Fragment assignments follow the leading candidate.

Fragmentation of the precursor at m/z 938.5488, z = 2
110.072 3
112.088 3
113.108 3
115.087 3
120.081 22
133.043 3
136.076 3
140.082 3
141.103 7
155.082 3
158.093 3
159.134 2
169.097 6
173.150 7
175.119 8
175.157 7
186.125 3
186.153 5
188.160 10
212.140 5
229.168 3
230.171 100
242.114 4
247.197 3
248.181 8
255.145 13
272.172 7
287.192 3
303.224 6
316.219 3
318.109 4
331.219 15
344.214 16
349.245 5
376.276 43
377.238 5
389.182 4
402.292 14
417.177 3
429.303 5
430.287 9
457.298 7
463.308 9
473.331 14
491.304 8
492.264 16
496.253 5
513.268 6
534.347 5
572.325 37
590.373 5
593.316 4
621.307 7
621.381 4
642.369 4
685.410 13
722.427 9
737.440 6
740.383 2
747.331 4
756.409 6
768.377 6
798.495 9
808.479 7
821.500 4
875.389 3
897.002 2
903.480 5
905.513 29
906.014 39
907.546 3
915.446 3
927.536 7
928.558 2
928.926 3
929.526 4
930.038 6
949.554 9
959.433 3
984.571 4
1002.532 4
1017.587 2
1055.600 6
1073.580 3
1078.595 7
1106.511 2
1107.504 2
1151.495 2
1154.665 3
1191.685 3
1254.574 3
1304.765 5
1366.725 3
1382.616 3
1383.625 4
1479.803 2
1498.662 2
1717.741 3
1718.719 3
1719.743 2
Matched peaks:
376.276,y1
463.308,y2
534.347,y3
621.381,y4
722.427,y5
821.500,y6
949.554,y8
1078.595,y9
1191.685,y10
1304.765,y11
344.214,b1
457.298,b2
572.325,b3
685.410,b4
798.495,b5
927.536,b6
1055.600,b8
1154.665,b9
316.219,a1
429.303,a2
930.038,parent-NH3++
230.171,intact tag
ID: [+229.1629]-NLDLLEGAVTSASK[+229.1629]
Chance of being right: 99%
Could also be: none
Modified residues: a TMT 6/10/11-plex tag on the N-terminus and a TMT 6/10/11-plex tag on K14; Mass error: +5.9 ppm; Intensity explained: 40%; Backbone bonds with an ion: 12 of 13; Species: Bos taurus
Likely co-fragmented peptide: [+229.1629]-FDEFFSAGC[+57.0215]APGSPR, charge 2, m/z 937.44; its peaks: y1 175.119, y2 272.172, b2 492.264, b3 621.307, b4 768.377, b5 915.446, y10 959.433, y11 1106.511, y13 1382.616

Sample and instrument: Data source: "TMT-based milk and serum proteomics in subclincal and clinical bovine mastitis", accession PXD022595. Taxonomy: Bos taurus. Sample details: material: serum. The proteins underwent trypsin digestion. Instrument: Q Exactive.